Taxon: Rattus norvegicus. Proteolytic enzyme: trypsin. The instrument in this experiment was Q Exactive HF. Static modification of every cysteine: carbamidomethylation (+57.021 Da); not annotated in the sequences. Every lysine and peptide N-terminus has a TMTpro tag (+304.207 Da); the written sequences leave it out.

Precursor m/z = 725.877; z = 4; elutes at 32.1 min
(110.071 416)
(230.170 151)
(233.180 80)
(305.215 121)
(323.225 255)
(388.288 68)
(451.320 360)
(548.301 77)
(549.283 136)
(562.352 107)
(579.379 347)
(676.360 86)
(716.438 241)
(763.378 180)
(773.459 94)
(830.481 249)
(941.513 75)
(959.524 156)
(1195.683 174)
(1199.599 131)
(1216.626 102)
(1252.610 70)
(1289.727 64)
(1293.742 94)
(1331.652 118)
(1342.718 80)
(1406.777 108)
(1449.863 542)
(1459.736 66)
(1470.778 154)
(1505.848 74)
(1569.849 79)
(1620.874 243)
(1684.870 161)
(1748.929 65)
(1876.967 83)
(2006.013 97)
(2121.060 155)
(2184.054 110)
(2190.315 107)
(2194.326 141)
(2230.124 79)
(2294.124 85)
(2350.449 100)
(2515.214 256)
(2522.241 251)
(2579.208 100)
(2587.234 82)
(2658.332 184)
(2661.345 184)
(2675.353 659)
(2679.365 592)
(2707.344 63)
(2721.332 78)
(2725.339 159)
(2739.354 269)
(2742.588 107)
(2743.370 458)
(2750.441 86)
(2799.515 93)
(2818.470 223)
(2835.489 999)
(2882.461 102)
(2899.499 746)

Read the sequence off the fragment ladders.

Neutral precursor mass: 2899.479 Da, from m/z 725.877 at charge 4+.

y ions read from the C-terminal end; the starting point is water plus a proton (19.018):
y1 451.320: +432.302 = K(+304.21)
y2 579.379: +128.059 = Q
y3 716.438: +137.059 = H
y4 773.459: +57.021 = G
y5 830.481: +57.022 = G
y6 959.524: +129.043 = E
y8 1216.626: +257.102 = a gap that may be A + W, or C(+57.02) + P, or E + Q (this step gives no order)
y9 1331.652: +115.026 = D
Interval from the last y ion to the full peptide (MH+): 1568.83 = an unassigned stretch

We read the b series from the N-terminus, starting from a proton (1.007):
b2 549.283: +548.276 = a gap that may be D + E, or M(+15.99) + P, after taking off the terminal +304.21 (this step gives no order)
b4 763.378: +214.095 = a gap that may be D + V (this step gives no order)
b5 1195.683: +432.305 = K(+304.21)
b6 1342.718: +147.035 = M(+15.99)
b7 1470.778: +128.060 = Q
b8 1569.849: +99.071 = V
b9 1684.870: +115.021 = D

Result: <gap 548.276><gap 214.095>KM(ox)QVD<gap 257.102>EGGHQK, incomplete where a mass is shown.

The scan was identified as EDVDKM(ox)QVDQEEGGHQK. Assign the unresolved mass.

548.276: (tmtpro)-ED, 548.277 by calculation
214.095: VD, 214.095 by calculation
257.102: QE, 257.101 by calculation
Total: 2899.480 Da calculated, 2899.479 Da from the precursor.

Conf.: very strong
Identified fragments: y1 = 451.320, y2 = 579.379, y3 = 716.438, y4 = 773.459, y5 = 830.481, y6 = 959.524, y8 = 1216.626, y9 = 1331.652, b2 = 549.283, b4 = 763.378, b5 = 1195.683, b6 = 1342.718, b7 = 1470.778, b8 = 1569.849, b9 = 1684.870, y2-17 = 562.352, y6-18 = 941.513, y8-17 = 1199.599, b7-64 = 1406.777, b8-64 = 1505.848, b9-64 = 1620.874, b10-64 = 1748.929, b14-64 = 2121.060, imm(H) = 110.071, intact tag = 305.215